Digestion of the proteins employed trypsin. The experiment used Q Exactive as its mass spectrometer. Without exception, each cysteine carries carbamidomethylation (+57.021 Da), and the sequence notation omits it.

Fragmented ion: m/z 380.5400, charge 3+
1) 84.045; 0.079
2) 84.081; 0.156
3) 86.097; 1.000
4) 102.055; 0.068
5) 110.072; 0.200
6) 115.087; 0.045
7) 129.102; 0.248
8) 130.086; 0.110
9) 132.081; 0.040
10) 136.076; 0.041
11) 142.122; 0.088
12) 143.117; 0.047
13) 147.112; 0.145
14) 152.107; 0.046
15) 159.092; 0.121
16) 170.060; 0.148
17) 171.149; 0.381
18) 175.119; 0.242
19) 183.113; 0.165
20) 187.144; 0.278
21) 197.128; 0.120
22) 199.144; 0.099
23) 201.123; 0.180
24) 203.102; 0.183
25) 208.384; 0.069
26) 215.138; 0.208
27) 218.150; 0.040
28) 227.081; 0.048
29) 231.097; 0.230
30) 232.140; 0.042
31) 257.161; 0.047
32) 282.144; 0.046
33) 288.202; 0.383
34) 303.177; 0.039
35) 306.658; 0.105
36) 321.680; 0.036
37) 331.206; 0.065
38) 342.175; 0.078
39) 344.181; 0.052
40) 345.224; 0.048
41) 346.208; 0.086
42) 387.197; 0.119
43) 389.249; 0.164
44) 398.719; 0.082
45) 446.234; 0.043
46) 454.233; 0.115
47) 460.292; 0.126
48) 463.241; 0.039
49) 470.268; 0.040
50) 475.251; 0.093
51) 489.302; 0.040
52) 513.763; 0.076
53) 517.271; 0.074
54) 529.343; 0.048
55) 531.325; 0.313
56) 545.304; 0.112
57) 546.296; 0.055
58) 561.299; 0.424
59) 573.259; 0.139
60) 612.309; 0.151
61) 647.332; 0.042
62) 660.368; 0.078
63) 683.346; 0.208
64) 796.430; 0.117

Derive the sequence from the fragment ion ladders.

Precursor m/z = 380.5400, charge = 3+, neutral mass = 1138.598 Da.

Reading the y ions from the C-terminus, with water plus a proton (19.018) as the start:
y1 147.112: +128.094 = K
y2 218.150: +71.038 = A
y(n) 346.208: +128.058 = tentatively Q, or A + G, order unknown
y(n) 475.251: +129.043 = E
y(n) 612.309: +137.058 = H
y(n) 683.346: +71.037 = A
y(n) 796.430: +113.084 = L/I
The last y ion falls 343.18 short of MH+, which corresponds to residues not identified by this step

b ions, from the N-terminus, starting at a proton (1.007):
b2 215.138: +214.131 = tentatively L/I + T, order unknown
b3 344.181: +129.043 = E

These steps get as far as [gap 214.131]ELAHE[gap 128.058]AK, leaving the gaps open. Read L as L or I.

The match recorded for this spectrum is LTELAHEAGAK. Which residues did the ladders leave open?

214.131: LT, 214.132 by calculation
128.058: AG, 128.059 by calculation
The whole peptide comes to 1138.598 Da, against 1138.598 measured.

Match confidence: near certain, 99%
Assigned peaks: 84.045 (imm. E-H2O), 84.081 (imm. K-NH3), 86.097 (imm. L/I), 102.055 (imm. E), 110.072 (imm. H), 129.102 (y1-H2O), 130.086 (y1-NH3), 147.112 (y1), 187.144 (a2), 197.128 (b2-H2O), 201.123 (y2-NH3), 203.102 (internal-TE-CO), 215.138 (b2), 218.150 (y2), 231.097 (internal-TE), 257.161 (y3-H2O), 306.658 (y6++), 342.175 (y7++), 344.181 (b3), 346.208 (y4), 398.719 (y8++), 454.233 (y9-H2O++), 463.241 (y9++), 475.251 (y5), 513.763 (y10++), 612.309 (y6), 683.346 (y7), 796.430 (y8)